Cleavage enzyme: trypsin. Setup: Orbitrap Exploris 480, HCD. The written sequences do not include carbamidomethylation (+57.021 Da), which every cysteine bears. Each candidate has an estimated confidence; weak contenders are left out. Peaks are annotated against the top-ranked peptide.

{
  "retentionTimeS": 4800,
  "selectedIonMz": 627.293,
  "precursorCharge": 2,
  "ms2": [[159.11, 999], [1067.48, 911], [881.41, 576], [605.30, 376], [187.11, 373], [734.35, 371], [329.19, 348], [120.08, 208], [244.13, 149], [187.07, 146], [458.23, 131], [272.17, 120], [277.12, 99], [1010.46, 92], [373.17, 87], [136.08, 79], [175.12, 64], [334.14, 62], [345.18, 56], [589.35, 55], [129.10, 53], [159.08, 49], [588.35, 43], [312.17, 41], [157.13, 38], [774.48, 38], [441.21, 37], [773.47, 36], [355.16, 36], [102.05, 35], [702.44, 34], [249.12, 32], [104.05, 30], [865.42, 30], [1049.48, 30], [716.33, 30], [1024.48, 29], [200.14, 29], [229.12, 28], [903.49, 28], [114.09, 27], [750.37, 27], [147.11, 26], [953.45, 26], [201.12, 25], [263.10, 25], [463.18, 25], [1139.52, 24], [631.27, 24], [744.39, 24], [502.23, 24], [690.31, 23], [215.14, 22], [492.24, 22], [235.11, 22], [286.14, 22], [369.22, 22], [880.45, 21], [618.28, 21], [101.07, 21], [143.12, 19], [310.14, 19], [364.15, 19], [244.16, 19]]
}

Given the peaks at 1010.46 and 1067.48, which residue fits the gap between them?
Difference 57.02, in line with glycine (G) (residue mass 57.02).

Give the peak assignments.
175.12 (y1 +R), 329.19 (y3 +PG), 458.23 (y4 +E), 605.30 (y5 +F), 734.35 (y6 +E), 881.41 (y7 +F), 441.21 (y7++), 1010.46 (y8 +E), 1067.48 (y9 +G), 187.11 (b2 +SV), 244.13 (b3 +G), 373.17 (b4 +E), 312.17 (y3-NH3), 355.16 (b4-H2O), 502.23 (b5-H2O), 631.27 (b6-H2O), 159.11 (a2), 345.18 (a4), 618.28 (precursor-H2O++), 187.07 (GE internal), 249.12 (EF-CO internal), 277.12 (EF internal), 286.14 (VGE internal), 334.14 (GEF internal), 463.18 (GEFE internal), 102.05 (E immonium), 120.08 (F immonium)

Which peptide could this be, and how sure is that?
SVGEFEFEPGR (prob. 99%)

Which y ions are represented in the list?
y1, y3, y4, y5, y6, y7, y8 and y9.